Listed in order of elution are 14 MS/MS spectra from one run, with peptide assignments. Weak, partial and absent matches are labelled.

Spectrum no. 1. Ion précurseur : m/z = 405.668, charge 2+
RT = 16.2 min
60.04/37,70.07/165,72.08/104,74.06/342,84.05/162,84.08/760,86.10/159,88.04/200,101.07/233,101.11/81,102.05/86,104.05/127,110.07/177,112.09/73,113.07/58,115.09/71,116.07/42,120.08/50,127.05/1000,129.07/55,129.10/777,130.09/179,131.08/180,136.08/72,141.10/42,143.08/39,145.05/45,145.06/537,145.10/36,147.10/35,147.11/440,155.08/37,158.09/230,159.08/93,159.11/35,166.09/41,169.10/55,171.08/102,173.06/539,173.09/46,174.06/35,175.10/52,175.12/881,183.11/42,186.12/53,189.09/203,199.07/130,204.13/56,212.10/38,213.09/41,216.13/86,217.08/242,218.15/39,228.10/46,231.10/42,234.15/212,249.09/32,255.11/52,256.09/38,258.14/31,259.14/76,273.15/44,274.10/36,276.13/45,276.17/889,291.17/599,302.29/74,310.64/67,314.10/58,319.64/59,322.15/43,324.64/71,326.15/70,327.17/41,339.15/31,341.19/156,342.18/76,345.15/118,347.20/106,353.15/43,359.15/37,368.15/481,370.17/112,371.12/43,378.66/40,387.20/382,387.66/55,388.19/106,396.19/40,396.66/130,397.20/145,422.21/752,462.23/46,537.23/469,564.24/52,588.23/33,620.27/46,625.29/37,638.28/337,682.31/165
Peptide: GDTDMGSK
Assignment confidence: 0.99
Matched intensity: 45%
Bonds covered: 6 of 7
From protein: Manganese stabilising protein (PsbO, D8LG03)
Peak labels: y1-H2O at 129.10, imm(K-NH3) at 84.08, y4 at 422.21, y3 at 291.17, b2 at 173.06, a2 at 145.06, y7-H2O(2+) at 368.15, y5 at 537.23, y1 at 147.11, imm(T) at 74.06, y6 at 638.28, y2 at 234.15, imm(D) at 88.04, y1-NH3 at 130.09, imm(M) at 104.05, y2-H2O at 216.13, imm(K) at 101.11, y6-H2O(2+) at 310.64, y6(2+) at 319.64, y6-H2O at 620.27, y3-H2O at 273.15, b4-H2O at 371.12, b3-H2O at 256.09, imm(S) at 60.04, b3 at 274.10

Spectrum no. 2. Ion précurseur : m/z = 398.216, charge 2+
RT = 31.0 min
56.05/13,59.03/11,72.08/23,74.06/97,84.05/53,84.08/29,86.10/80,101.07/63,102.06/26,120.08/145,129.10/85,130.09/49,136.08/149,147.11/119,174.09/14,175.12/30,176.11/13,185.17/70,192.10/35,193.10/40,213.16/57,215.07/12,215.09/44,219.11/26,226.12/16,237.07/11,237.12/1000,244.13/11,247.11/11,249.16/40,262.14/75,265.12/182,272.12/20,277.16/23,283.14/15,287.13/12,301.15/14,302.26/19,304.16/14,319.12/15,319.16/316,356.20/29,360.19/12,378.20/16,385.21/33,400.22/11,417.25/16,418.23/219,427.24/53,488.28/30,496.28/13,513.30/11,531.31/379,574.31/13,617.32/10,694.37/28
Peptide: TYLVGDK
Assignment confidence: 0.99
Matched intensity: 80%
Bonds covered: 6 of 6
From protein: Eukaryotic elongation factor-1 B gamma (EEF1Bgamma, D7G6C4)
Peak labels: a2 at 237.12, y5 at 531.31, y3 at 319.16, y4 at 418.23, b2 at 265.12, imm(Y) at 136.08, y1 at 147.11, a1 at 74.06, y1-H2O at 129.10, imm(L/I) at 86.10, y2 at 262.14, int LV-CO at 185.17, int LV at 213.16, y1-NH3 at 130.09, int YL-CO at 249.16, int LVGD at 385.21, imm(K-NH3) at 84.08, y6 at 694.37, imm(V) at 72.08, int YL at 277.16, int VGD at 272.12, b3 at 378.20, y3-H2O at 301.15, b3-H2O at 360.19, y5-H2O at 513.30, y2-H2O at 244.13, b2-H2O at 247.11, y4-H2O at 400.22

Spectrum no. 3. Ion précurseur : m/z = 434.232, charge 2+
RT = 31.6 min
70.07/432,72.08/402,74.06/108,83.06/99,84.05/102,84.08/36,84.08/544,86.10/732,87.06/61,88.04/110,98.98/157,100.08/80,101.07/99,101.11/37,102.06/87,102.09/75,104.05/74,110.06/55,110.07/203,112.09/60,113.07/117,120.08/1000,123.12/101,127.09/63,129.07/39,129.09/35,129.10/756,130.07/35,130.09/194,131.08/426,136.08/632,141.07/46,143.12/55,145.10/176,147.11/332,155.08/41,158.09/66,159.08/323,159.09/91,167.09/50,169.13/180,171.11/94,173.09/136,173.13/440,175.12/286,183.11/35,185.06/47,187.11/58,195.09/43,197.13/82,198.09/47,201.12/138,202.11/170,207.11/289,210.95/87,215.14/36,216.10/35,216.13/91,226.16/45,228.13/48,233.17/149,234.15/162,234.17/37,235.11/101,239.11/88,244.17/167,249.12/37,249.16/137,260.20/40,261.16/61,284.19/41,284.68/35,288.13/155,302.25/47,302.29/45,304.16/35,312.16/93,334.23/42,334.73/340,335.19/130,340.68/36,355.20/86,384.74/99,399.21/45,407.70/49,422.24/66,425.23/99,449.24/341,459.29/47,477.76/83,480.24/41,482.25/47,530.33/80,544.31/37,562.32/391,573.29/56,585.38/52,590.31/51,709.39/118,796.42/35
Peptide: ASFLNTSK
Assignment confidence: 0.99
Matched intensity: 43%
Bonds covered: 7 of 7
From protein: Rab6, RAB family GTPase (Rab6, D7FMQ4)
Peak labels: imm(F) at 120.08, y1-H2O at 129.10, imm(L/I) at 86.10, imm(K-NH3) at 84.08, a2 at 131.08, y5 at 562.32, y4 at 449.24, y1 at 147.11, b2 at 159.08, y1-NH3 at 130.09, y2 at 234.15, b3-H2O at 288.13, y3 at 335.19, y6 at 709.39, imm(T) at 74.06, prec-H2O(2+) at 425.23, y2-H2O at 216.13, y6(2+) at 355.20, imm(N) at 87.06, b2-H2O at 141.07, imm(K) at 101.11, y5-H2O at 544.31, y7 at 796.42

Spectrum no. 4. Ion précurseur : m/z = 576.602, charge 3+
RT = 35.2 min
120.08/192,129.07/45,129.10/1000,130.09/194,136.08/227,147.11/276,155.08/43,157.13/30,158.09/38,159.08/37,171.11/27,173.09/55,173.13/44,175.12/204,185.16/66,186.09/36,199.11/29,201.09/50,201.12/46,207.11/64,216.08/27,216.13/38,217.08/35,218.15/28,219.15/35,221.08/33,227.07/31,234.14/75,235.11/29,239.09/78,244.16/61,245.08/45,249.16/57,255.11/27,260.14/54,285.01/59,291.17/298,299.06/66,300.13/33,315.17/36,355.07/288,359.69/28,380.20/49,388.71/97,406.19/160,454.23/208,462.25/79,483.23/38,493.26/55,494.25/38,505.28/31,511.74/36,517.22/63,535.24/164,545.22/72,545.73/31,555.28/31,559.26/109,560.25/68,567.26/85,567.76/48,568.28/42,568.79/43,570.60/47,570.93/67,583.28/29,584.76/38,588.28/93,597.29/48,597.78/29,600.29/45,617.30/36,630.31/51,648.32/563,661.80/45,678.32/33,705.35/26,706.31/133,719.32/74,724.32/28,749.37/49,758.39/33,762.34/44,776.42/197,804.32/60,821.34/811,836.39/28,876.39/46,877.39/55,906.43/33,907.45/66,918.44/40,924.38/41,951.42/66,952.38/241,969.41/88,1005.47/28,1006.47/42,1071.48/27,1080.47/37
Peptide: RGTFDEDMKLEDGSK
Assignment confidence: 0.99
Matched intensity: 66%
Bonds covered: 11 of 14
From protein: Enoyl-(Acyl carrier protein) reductase (Esi_0036_0144, D8LLF7)
Peak labels: y1-H2O at 129.10, b7 at 821.34, y6 at 648.32, y3 at 291.17, y1 at 147.11, b8 at 952.38, y8(2+) at 454.23, y7 at 776.42, y1-NH3 at 130.09, imm(F) at 120.08, y5 at 535.24, y4 at 406.19, b6 at 706.31, b5-H2O at 559.26, y7(2+) at 388.71, b10-H2O(2+) at 588.28, y10-H2O(2+) at 567.26, b4 at 462.25, y2 at 234.14, b12(2+) at 719.32, b5-NH3 at 560.25, prec-NH3(3+) at 570.93, y8 at 907.45, y5-H2O at 517.22, b7-NH3 at 804.32, int MK at 260.14, y6-H2O at 630.31, y7-NH3(2+) at 380.20, b10(2+) at 597.29, y10-NH3(2+) at 567.76, prec-H2O(3+) at 570.60, int DE at 245.08, b11(2+) at 661.80, y2-H2O at 216.13, b3(2+) at 158.09, int GT at 159.08, b3 at 315.17, y9(2+) at 511.74, int DE-CO at 217.08, a6 at 678.32, int DE-H2O at 227.07

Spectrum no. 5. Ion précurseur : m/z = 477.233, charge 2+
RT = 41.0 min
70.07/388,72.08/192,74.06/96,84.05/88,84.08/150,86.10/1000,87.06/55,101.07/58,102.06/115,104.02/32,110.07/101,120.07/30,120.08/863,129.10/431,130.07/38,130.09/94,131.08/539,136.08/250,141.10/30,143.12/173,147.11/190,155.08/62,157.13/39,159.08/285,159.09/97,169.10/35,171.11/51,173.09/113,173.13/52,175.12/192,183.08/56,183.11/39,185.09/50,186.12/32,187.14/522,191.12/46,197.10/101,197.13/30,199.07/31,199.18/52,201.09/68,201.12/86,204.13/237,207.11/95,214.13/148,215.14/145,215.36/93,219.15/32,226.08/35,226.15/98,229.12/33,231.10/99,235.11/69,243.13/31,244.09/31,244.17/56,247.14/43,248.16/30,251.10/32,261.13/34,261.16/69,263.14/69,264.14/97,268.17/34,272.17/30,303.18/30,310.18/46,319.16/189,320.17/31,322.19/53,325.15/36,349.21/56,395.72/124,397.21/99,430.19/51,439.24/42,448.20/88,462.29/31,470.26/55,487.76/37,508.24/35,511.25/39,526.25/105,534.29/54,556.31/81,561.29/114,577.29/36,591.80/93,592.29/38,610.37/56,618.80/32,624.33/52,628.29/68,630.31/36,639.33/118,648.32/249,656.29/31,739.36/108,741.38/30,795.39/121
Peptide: SAFSLEDGK
Assignment confidence: 0.99
Matched intensity: 44%
Bonds covered: 7 of 8
From protein: Ferredoxin component (Esi_0059_0038, D8LQ48)
Peak labels: imm(L/I) at 86.10, imm(F) at 120.08, a2 at 131.08, y1-H2O at 129.10, b2 at 159.08, y6 at 648.32, y2 at 204.13, y1 at 147.11, y3 at 319.16, imm(K-NH3) at 84.08, y7 at 795.39, imm(E) at 102.06, y5 at 561.29, y1-NH3 at 130.09, y4 at 448.20, imm(E-H2O) at 84.05, y4-H2O at 430.19, y6-H2O at 630.31, y2-H2O at 186.12

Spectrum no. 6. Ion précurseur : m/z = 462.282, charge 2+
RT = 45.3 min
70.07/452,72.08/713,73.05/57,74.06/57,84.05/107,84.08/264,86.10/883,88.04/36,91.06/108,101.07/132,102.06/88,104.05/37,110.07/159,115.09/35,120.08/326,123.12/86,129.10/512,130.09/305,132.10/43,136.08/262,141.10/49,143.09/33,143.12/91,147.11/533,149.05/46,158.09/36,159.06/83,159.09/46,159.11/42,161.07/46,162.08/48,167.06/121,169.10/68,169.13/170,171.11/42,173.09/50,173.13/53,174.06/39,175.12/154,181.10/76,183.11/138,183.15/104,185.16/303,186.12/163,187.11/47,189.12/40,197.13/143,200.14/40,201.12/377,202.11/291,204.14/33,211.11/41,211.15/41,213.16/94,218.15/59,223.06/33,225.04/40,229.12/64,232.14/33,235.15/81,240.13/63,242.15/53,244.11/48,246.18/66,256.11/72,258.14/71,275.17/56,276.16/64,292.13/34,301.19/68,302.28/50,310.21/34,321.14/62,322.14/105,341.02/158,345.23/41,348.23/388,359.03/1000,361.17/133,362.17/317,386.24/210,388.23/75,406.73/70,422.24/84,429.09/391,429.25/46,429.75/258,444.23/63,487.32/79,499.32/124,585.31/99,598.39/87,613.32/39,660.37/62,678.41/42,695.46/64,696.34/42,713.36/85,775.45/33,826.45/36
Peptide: EVPVLPAAK
Assignment confidence: 0.98
Matched intensity: 40%
Bonds covered: 6 of 8
From protein: Uncharacterized protein (Esi_0017_0120, D7FML9)
Peak labels: imm(L/I) at 86.10, imm(V) at 72.08, y1 at 147.11, y1-H2O at 129.10, imm(P) at 70.07, y7(2+) at 348.23, a2 at 201.12, y1-NH3 at 130.09, imm(K-NH3) at 84.08, y4 at 386.24, y5 at 499.32, imm(E-H2O) at 84.05, a1 at 102.06, y6 at 598.39, b2 at 229.12, int PAA at 240.13, y2 at 218.15, b2-H2O at 211.11, y2-H2O at 200.14, int PVL at 310.21
Probably co-isolated: VLQYFGAK, 2+, precursor 463.26. Ions: b2 at 213.16, y3 at 275.17, y4 at 422.24, y5 at 585.31, y6 at 713.36, y7 at 826.45

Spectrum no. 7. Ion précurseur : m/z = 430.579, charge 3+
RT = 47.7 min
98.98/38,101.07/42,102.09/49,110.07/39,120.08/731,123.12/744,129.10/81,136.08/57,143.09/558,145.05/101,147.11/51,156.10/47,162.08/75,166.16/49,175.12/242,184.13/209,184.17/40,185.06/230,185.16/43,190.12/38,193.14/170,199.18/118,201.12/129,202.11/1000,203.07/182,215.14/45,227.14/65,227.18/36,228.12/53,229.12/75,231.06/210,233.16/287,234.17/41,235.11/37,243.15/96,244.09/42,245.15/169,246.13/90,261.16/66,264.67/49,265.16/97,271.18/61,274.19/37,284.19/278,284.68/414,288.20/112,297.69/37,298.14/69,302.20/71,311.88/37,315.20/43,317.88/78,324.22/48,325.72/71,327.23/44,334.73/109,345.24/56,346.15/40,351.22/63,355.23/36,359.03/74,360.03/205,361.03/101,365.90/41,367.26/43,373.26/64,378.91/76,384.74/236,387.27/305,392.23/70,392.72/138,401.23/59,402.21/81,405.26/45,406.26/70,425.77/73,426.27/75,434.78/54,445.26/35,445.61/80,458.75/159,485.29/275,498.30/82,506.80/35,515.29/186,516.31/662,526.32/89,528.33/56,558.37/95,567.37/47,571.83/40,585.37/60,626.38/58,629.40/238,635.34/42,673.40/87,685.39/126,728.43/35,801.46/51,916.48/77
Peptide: FLLDQDGKVVR
Assignment confidence: 0.99
Matched intensity: 20%
Bonds covered: 9 of 10
From protein: Glutathione peroxidase (GPX, D7G2W3)
Peak labels: imm(F) at 120.08, a2 at 233.16, y1 at 175.12, y9(2+) at 515.29, y8(2+) at 458.75, y7-NH3(2+) at 392.72, y5 at 558.37, y6 at 673.40, y8 at 916.48, y7-H2O(2+) at 392.23, b2 at 261.16, y3 at 373.26, y5-NH3(2+) at 271.18, y7(2+) at 401.23, y7 at 801.46, imm(Q) at 101.07, y10(2+) at 571.83, y2 at 274.19

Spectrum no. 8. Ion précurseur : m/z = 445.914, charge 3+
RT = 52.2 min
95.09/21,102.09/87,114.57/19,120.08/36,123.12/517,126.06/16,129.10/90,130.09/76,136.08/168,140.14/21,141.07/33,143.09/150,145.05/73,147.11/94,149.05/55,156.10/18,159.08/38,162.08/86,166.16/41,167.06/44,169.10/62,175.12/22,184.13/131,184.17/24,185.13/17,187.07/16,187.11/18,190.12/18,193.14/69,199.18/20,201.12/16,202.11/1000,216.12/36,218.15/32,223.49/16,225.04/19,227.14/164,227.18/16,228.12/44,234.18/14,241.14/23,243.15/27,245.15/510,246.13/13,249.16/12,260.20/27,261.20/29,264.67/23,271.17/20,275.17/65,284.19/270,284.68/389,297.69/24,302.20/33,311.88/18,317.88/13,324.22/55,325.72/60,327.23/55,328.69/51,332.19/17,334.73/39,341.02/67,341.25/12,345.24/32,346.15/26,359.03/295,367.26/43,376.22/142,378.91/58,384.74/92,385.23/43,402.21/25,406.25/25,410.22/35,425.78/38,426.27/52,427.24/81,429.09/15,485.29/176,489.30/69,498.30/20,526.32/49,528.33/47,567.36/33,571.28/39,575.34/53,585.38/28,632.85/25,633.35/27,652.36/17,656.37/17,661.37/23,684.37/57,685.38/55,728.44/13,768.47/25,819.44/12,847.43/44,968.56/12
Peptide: ADIRDLYITGAK
Assignment confidence: 0.90
Matched intensity: 15%
Bonds covered: 9 of 11
From protein: 40S ribosomal protein S7 (Esi_0055_0017, D7G463)
Peak labels: imm(Y) at 136.08, y4 at 376.22, y1 at 147.11, y1-H2O at 129.10, y1-NH3 at 130.09, y5 at 489.30, y3 at 275.17, b6 at 684.37, y10(2+) at 575.34, b7 at 847.43, b5 at 571.28, a2 at 159.08, y2 at 218.15, y11(2+) iso1 at 633.35, y11(2+) at 632.85, a6 at 656.37, y6 at 652.36, y2-NH3 at 201.12, b2 at 187.07, a7 at 819.44

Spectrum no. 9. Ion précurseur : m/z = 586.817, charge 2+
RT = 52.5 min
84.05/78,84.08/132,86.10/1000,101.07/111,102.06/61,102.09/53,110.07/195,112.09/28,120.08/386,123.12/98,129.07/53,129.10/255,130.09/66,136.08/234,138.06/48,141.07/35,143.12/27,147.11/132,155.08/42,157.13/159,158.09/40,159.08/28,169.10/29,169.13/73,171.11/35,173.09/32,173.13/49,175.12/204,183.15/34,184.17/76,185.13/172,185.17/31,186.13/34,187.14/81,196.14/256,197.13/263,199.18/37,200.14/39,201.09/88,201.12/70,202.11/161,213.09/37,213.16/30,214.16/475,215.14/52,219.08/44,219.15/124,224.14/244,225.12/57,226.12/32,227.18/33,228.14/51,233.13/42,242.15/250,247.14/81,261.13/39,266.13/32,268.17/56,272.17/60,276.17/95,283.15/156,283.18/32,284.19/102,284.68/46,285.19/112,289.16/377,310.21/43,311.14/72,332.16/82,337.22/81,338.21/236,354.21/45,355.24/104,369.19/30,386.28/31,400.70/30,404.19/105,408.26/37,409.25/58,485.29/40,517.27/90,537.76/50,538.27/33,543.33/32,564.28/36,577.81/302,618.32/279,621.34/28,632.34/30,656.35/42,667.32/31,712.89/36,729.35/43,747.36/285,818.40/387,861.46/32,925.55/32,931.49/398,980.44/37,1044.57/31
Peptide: QLLAETLDGGR
Assignment confidence: 0.99
Matched intensity: 58%
Bonds covered: 9 of 10
Peak labels: imm(L/I) at 86.10, a2 at 214.16, y9 at 931.49, y8 at 818.40, y3 at 289.16, prec-H2O(2+) at 577.81, y7 at 747.36, y6 at 618.32, int TL-H2O at 197.13, b2 at 242.15, b2-H2O at 224.14, b3-NH3 at 338.21, y1 at 175.12, int LA at 185.13, int LA-CO at 157.13, a1 at 101.07, y4 at 404.19, b3 at 355.24, y5 at 517.27, int AE at 201.09, b3-H2O at 337.22, int TL-CO at 187.14, imm(E-H2O) at 84.05, imm(E) at 102.06, b4-NH3 at 409.25, b2-NH3 at 225.12, int TL at 215.14, y7-H2O at 729.35, y1-NH3 at 158.09, int LL-CO at 199.18, b4-H2O at 408.26, int LL at 227.18, int AE-CO at 173.09, y10 at 1044.57, y8-H2O(2+) at 400.70, imm(R-NH3) at 112.09

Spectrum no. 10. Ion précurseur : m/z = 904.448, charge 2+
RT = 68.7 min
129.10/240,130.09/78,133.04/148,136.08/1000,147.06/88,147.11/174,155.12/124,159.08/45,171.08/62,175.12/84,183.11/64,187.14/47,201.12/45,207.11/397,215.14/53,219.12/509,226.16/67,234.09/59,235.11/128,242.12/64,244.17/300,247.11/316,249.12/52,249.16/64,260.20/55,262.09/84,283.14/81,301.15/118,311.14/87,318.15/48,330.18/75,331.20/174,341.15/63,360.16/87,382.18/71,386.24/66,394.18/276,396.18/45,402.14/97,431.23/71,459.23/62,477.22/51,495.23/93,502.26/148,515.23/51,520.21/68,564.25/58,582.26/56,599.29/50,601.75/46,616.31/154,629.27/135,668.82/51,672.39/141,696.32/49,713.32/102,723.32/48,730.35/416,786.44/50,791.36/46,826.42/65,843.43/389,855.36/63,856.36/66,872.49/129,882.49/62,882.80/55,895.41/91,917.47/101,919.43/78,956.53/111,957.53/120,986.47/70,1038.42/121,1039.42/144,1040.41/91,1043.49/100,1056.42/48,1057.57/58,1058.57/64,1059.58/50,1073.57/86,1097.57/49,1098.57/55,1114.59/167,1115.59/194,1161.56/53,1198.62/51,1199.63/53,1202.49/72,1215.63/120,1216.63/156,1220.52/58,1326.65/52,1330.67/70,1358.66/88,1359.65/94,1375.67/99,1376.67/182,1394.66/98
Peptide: SGVGISSM[Oxidation]GVMNPGLVMR
Assignment confidence: 0.90
Matched intensity: 9%
Bonds covered: 7 of 17
From protein: V-type proton ATPase proteolipid subunit (Esi_0091_0095, D7G8S5)
Peak labels: y13-H2O at 1376.67, y6 at 672.39, b4 at 301.15, y8 at 917.47, y13 at 1394.66, y10 at 1073.57, y1 at 175.12, b4-H2O at 283.14, y13-CH4SO at 1330.67, y7 at 786.44
Probably co-isolated: M[Oxidation]VFTSSADGGSYIC[Carbamidomethyl]TGTLLNNGNSPK, 3+, precursor 903.08. Ions: y1 at 147.11, y2 at 244.17, b2 at 247.11, y3 at 331.20, b3 at 394.18, b4 at 495.23, y5 at 502.26, y6 at 616.31, y7 at 730.35, y8 at 843.43, b8 at 855.36, y10 at 1057.57, y11 at 1114.59, y12 at 1215.63, y13 at 1375.67

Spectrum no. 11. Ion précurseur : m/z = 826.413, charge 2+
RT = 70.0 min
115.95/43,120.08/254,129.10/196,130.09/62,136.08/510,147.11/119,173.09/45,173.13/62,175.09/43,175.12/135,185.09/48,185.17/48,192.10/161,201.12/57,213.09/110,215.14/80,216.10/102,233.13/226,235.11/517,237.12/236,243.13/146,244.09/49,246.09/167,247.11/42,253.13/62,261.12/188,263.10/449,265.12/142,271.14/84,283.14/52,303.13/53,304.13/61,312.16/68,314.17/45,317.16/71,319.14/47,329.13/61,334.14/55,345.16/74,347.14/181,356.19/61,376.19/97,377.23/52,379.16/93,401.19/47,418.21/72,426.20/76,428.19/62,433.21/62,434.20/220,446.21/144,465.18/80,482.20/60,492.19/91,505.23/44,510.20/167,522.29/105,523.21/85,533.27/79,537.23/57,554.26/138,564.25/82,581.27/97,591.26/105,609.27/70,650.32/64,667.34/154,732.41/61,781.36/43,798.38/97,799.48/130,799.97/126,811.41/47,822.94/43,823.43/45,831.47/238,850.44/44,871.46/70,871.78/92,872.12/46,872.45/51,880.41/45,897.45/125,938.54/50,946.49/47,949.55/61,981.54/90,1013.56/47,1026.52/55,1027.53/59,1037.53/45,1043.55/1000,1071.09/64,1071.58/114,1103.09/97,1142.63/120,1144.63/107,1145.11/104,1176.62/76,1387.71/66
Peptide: YTGGMVPDVNQIMVK
Assignment confidence: 0.99
Matched intensity: 43%
Bonds covered: 9 of 14
From protein: Sedoheptulose-bisphosphatase (SBP, D7FKR0)
Peak labels: y9 at 1043.55, imm(Y) at 136.08, y7 at 831.47, a2 at 237.12, y1-H2O at 129.10, int TGGM at 347.14, int GGM at 246.09, b5 at 510.20, int PDVNQI at 667.34, b2 at 265.12, int PDVNQ at 554.26, y10 at 1142.63, y1 at 147.11, y9(2+) at 522.29, b6-H2O at 591.26, int TGG at 216.10, a6 at 581.27, b4 at 379.16, b5-H2O at 492.19, int PDVN at 426.20, int GGMV at 345.16, b6 at 609.27, int VPD at 312.16, y13 at 1387.71, y1-NH3 at 130.09, b3-H2O at 304.13, y6 at 732.41, int NQI at 356.19, y9-NH3 iso1 at 1027.53, y9-NH3 at 1026.52, y3 at 377.23, y8 at 946.49, b2-H2O at 247.11

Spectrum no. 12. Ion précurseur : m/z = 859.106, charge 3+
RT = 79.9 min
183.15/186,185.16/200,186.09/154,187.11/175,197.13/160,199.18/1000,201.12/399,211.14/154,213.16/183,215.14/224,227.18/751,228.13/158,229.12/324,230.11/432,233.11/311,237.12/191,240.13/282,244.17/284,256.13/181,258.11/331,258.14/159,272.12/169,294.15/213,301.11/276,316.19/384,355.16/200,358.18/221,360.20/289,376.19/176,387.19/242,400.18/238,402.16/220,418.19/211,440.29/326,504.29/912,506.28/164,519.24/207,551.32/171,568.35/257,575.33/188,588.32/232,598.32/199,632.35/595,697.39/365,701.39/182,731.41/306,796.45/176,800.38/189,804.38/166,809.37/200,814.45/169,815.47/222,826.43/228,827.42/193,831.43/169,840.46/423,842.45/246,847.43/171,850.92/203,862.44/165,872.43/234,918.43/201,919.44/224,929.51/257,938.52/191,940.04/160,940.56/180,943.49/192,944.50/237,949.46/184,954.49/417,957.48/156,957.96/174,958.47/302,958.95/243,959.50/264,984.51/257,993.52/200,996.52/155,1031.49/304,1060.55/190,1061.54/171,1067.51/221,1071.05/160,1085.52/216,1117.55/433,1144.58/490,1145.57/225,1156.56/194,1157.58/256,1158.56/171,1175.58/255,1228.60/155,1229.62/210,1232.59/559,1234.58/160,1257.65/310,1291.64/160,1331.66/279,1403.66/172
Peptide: ILTDEESDKILKEVAAETATQGDV
Assignment confidence: 0.90
Matched intensity: 19%
Bonds covered: 9 of 23
From protein: Proteasome subunit alpha type (Esi_0056_0116, D8LQ20)
Peak labels: a2 at 199.18, b2 at 227.18, b10 at 1144.58, y2 at 233.11, b11 at 1257.65, b9 at 1031.49, b18-H2O(2+) at 984.51, y4-H2O at 400.18, y4 at 418.19, b23(2+) at 1229.62, y5 at 519.24, b18(2+) at 993.52, y3-H2O at 272.12, b20-NH3(2+) at 1071.05

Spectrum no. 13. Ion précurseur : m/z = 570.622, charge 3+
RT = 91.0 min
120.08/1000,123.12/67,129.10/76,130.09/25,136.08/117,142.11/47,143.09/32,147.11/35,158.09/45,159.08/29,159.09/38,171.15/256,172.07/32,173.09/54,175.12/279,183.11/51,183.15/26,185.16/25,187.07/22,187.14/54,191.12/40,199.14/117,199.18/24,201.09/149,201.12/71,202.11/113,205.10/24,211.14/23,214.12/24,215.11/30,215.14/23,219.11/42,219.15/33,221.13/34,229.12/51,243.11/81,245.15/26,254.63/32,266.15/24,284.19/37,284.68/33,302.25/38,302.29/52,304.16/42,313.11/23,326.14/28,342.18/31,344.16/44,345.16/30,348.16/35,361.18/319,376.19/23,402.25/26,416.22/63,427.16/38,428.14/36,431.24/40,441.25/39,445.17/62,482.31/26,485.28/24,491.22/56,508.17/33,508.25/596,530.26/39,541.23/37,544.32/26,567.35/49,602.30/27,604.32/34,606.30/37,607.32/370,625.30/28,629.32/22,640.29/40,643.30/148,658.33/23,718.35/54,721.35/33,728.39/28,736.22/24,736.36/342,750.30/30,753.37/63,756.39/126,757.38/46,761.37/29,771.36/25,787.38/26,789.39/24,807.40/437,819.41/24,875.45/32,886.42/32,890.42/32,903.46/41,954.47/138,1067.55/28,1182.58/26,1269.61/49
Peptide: VVNGASDLFAEVFGER
Assignment confidence: 0.99
Matched intensity: 71%
Bonds covered: 12 of 15
From protein: Translation Initiation Inhibitor (Esi_0066_0076, D8LRH0)
Peak labels: imm(F) at 120.08, y4 at 508.25, y7 at 807.40, y5 at 607.32, y6 at 736.36, y3 at 361.18, y1 at 175.12, a2 at 171.15, int AE at 201.09, b7 at 643.30, y8 at 954.47, b8 at 756.39, b2 at 199.14, int NGA at 243.11, int DL-CO at 201.12, y4-NH3 at 491.22, y6-H2O at 718.35, int AE-CO at 173.09, int DL at 229.12, y11 at 1269.61, y1-NH3 at 158.09, y3-NH3 at 344.16, int FA at 219.11, y2 at 304.16, b9 at 903.46, int FA-CO at 191.12, b5 at 441.25, int FAE at 348.16, b9-NH3 at 886.42, y4(2+) at 254.63, int NG at 172.07, int VNGA at 342.18, int AS at 159.08, b7-H2O at 625.30, y9 at 1067.55, y10 at 1182.58, y7-H2O at 789.39, int FG at 205.10, int VN at 214.12, int DLF at 376.19, int GE at 187.07

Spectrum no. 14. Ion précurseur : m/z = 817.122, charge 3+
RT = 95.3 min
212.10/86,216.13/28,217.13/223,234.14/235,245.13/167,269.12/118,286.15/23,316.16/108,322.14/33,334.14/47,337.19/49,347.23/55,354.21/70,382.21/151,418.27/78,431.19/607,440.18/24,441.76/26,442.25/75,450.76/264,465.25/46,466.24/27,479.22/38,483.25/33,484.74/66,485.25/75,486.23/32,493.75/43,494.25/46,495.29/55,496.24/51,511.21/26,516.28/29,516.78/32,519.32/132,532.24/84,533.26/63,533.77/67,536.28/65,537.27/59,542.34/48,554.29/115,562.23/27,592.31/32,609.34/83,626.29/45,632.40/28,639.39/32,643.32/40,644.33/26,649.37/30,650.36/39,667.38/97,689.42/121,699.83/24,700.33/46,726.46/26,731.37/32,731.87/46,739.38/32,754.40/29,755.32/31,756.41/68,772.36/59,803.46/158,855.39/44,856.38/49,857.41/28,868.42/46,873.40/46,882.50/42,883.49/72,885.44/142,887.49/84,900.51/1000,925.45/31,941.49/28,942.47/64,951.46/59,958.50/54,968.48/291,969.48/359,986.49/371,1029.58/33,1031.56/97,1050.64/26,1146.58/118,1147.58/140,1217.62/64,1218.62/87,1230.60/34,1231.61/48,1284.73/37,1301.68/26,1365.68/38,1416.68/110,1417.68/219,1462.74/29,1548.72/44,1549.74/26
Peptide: SYAVVGVPPEVMGIGPAVAIPAAVGK
Assignment confidence: 0.60
Peak labels: y19(2+) at 887.49, y6 at 542.34, b3 at 322.14, y8 at 726.46, y12 at 1050.64
Probably co-isolated: LPGNLNFETPFADMPNGLTAISK, 3+, precursor 816.41. Ions: y2 at 234.14, y3 at 347.23, b4 at 382.21, y4 at 418.27, b5 at 495.29, b6 at 609.34, y6 at 632.40, b7 at 756.41, y10 at 1031.56, b13 at 1416.68

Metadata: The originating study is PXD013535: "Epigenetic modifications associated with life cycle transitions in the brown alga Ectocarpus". Source species: Ectocarpus siliculosus. Recorded for this sample: strain: Ec32; material: histones from isolated nuclei; extract: acid-extracted histones, SDS-PAGE gel band, protease digest. Proteins were cut into peptides with trypsin. Recorded with HCD fragmentation (instrument: Q Exactive HF-X).